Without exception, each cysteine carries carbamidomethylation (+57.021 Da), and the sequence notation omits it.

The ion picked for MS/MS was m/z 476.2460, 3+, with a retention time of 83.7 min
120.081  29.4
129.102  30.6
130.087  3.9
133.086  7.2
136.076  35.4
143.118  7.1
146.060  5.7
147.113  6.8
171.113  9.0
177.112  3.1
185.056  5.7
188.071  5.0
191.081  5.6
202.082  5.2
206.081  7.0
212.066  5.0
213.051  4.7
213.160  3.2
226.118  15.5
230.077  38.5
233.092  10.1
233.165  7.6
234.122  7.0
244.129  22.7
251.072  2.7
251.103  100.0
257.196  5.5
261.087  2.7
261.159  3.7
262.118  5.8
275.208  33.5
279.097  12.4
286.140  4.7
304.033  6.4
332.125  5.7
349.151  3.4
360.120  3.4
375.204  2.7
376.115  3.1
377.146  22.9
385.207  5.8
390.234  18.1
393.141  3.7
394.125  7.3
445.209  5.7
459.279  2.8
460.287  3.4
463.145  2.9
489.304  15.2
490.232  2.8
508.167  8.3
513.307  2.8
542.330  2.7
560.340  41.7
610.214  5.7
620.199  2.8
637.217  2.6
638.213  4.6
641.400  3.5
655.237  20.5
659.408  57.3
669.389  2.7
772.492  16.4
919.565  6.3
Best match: DYDNFIVAVDKK
Estimated probability: 0.99
Modifications: none
Elemental formula: C65H99N15O21
Theoretical neutral mass: 1425.7140 Da
Precursor error: +1.5 ppm
Explained intensity: 83%
Bond coverage: 10 of 11
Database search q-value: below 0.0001
Peak annotations:
* 251.10 = a(2)
* 659.41 = y(6)
* 560.34 = y(5)
* 230.08 = DN internal
* 136.08 = imm. Y
* 275.21 = y(2)
* 129.10 = y(1)-H2O
* 120.08 = imm. F
* 377.15 = DNF internal
* 244.13 = DK internal
* 655.24 = b(5)
* 390.23 = y(3)
* 772.49 = y(7)
* 489.30 = y(4)
* 279.10 = b(2)
* 171.11 = VA internal
* 508.17 = b(4)
* 233.17 = FI-CO internal
* 394.13 = b(3)
* 143.12 = VA-CO internal
* 234.12 = NF-CO internal
* 147.11 = y(1)
* 919.57 = y(8)
* 262.12 = NF internal
* 385.21 = VAVD internal
* 257.20 = y(2)-H2O
* 202.08 = DN-CO internal
* 286.14 = AVD internal
* 638.21 = b(5)-NH3
* 130.09 = y(1)-NH3
* 393.14 = YDN internal
* 261.16 = FI internal
* 641.40 = y(6)-H2O
* 460.29 = y(8)++
* 213.16 = IV internal
* 376.12 = b(3)-H2O
* 490.23 = DNFI internal
* 542.33 = y(5)-H2O
* 375.20 = NFI internal
* 261.09 = b(2)-H2O

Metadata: The sample was taken from Helicobacter cinaedi CCUG 18818 = ATCC BAA-847. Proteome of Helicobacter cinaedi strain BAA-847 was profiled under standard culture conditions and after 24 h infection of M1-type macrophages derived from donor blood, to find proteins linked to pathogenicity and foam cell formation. Conditions of this sample: strain: ATCC BAA-847. Digestion of the proteins employed trypsin. Analysis was carried out on Q Exactive HF.